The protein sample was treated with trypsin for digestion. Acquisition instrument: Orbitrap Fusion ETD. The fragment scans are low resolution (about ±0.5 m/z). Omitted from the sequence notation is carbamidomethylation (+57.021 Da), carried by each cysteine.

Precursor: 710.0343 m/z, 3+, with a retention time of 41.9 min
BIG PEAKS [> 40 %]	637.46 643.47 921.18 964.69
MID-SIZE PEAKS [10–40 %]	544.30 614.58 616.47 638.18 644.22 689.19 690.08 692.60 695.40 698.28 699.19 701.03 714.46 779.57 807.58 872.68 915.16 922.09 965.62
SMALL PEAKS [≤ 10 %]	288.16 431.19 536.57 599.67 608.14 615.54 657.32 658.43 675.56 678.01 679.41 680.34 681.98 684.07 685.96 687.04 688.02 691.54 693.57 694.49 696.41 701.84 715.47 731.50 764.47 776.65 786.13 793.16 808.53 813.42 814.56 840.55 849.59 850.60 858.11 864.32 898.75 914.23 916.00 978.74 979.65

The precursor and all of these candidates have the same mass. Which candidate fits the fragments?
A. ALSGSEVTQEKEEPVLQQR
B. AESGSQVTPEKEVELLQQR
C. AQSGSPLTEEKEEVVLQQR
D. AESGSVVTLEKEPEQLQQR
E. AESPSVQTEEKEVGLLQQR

(E)

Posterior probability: 99%
Ion assignments:
y3 +QQR 431.19
y4 +L 544.30
y5 +L 657.32
y6 +G 714.46
y7 +V 813.42
y13^2 779.57
y15^2 +SV 872.68
y16^2 +P 921.18
y16^3 614.58
y17^2 +S 964.69
y17^3 643.47
b3 +AES 288.16
b15^2 793.16
b16^2 +L 849.59